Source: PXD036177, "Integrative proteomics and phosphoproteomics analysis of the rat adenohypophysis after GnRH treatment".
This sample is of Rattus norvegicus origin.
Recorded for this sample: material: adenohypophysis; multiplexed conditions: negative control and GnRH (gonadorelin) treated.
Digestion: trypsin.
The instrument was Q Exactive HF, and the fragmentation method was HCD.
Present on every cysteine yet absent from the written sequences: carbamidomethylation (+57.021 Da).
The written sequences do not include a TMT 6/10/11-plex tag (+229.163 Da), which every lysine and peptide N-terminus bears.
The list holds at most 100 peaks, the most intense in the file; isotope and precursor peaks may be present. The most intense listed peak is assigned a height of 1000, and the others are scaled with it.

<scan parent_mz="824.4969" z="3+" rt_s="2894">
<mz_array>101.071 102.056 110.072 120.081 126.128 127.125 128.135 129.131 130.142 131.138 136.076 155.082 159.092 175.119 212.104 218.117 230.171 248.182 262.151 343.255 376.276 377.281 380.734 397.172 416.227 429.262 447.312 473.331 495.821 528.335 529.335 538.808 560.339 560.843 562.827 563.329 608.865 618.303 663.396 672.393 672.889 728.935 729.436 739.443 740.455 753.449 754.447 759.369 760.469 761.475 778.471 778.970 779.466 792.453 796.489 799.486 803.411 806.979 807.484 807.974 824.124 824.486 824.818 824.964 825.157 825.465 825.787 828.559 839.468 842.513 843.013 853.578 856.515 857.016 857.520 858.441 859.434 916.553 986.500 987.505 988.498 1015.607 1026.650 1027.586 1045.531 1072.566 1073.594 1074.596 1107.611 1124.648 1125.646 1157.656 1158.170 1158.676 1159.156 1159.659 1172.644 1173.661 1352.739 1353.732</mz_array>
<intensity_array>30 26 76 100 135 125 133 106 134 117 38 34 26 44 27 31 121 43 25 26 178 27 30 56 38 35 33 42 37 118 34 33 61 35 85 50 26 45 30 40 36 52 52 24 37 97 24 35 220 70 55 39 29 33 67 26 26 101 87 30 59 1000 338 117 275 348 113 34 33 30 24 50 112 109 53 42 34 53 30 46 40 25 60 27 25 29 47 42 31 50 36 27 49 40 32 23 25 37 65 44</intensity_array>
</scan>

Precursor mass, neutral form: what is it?
Subtract 1.00728 from the m/z and multiply the result by 3: 2470.469 Da.

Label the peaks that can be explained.
126.128 reporter
127.125 reporter
128.135 reporter
129.131 reporter
130.142 reporter
131.138 reporter
159.092 imm. W
230.171 whole tag
376.276 y1
377.281 y1 iso1
380.734 y5^2
538.808 b5^2
618.303 b3
663.396 y4
672.393 b8^2
672.889 b8^2 iso1
728.935 b9^2
729.436 b9^2 iso1
760.469 y5
761.475 y5 iso1
778.471 b10^2
778.970 b10^2 iso1
779.466 b10^2 iso2
806.979 b11^2
807.484 b11^2 iso1
842.513 y6-NH3
856.515 b12^2
857.016 b12^2 iso1
857.520 b12^2 iso2
916.553 y7
1015.607 y8
1173.661 b6

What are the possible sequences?
SWDTKPGLLVGVPGMVK (confidence 0.99)

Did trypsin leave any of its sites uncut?
The peptide contains none.